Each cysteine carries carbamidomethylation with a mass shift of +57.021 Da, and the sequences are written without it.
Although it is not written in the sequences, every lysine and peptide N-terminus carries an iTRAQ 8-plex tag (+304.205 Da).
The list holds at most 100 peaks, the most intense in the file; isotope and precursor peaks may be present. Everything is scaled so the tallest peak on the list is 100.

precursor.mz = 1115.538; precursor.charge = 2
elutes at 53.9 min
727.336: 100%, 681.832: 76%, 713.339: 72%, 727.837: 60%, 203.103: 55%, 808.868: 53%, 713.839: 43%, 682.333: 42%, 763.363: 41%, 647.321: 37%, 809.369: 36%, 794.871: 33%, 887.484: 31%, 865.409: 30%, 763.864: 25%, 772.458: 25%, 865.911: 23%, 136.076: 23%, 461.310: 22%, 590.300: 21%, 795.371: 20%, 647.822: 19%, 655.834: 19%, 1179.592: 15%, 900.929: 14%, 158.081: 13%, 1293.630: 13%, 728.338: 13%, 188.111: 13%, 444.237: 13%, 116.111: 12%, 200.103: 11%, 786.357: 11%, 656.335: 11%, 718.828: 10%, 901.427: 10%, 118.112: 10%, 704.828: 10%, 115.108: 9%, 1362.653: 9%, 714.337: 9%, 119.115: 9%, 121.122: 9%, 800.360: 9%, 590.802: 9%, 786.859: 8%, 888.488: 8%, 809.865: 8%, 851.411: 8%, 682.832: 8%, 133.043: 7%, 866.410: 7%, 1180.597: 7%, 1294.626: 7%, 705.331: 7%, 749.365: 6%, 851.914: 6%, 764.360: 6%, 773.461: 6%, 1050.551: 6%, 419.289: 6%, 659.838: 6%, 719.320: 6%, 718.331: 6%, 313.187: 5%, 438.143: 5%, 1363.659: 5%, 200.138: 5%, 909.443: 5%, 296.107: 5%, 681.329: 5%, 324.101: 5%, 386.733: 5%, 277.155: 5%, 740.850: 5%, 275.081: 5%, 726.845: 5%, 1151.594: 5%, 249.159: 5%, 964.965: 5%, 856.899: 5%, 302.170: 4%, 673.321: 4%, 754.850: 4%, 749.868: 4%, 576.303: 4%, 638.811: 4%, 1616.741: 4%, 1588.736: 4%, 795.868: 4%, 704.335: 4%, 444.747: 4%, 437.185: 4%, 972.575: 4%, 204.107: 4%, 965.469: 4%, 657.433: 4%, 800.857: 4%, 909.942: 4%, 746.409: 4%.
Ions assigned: 115.108 = reporter ion, 116.111 = reporter ion, 118.112 = reporter ion, 119.115 = reporter ion, 121.122 = reporter ion, 133.043 = imm(C(cam)), 136.076 = imm(Y), 200.103 = internal AQ, 203.103 = y2, 204.107 = y2 isotope, 249.159 = internal YL-CO, 275.081 = internal NC, 277.155 = internal YL, 296.107 = internal CY-CO, 302.170 = y3, 313.187 = internal LAQ, 324.101 = internal CY, 437.185 = internal CYL, 438.143 = internal NCY, 461.310 = b1, 638.811 = b8-NH3^2+, 647.321 = b8^2+, 647.822 = b8^2+ isotope, 657.433 = b3, 718.331 = b9-H2O^2+, 718.828 = b9-NH3^2+, 727.336 = b9^2+, 727.837 = b9^2+ isotope, 728.338 = b9^2+ 2nd isotope, 772.458 = b4, 773.461 = b4 isotope, 800.360 = b10-NH3^2+, 800.857 = b10-NH3^2+ isotope, 808.868 = b10^2+, 809.369 = b10^2+ isotope, 809.865 = b10^2+ 2nd isotope, 856.899 = b11-NH3^2+, 865.409 = b11^2+, 865.911 = b11^2+ isotope, 866.410 = b11^2+ 2nd isotope, 887.484 = b5, 888.488 = b5 isotope, 900.929 = b12^2+, 901.427 = b12^2+ isotope, 964.965 = b13^2+, 965.469 = b13^2+ isotope, 1050.551 = b6, 1151.594 = a7, 1179.592 = b7, 1180.597 = b7 isotope, 1293.630 = b8, 1294.626 = b8 isotope, 1588.736 = a10, 1616.741 = b10
Sequence: RPVDDYENCYLAQVPS (0.99)
Mods: only the fixed ones
Elemental formula: C90[13C]7H148N25[15N]O32S
Monoisotopic mass: 2229.0679 Da
Share of listed intensity explained: 56%
Neutral mass: 2229.061 Da
Residues whose order the peaks leave open: P2-V3, P15-S16

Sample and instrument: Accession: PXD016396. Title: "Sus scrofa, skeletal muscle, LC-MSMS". The sample was obtained from Sus scrofa domesticus. The sample: run type: fraction series; strain: Duroc x Landrace x Large White crossbred; material: longissimus dorsi skeletal muscle; multiplexed diets: control (1.31% lysine), lysine deficiency (0.83% lysine), lysine rescue, pooled reference; fraction: 10. Digestion: trypsin. MS instrument: Orbitrap Fusion | fragmentation: HCD.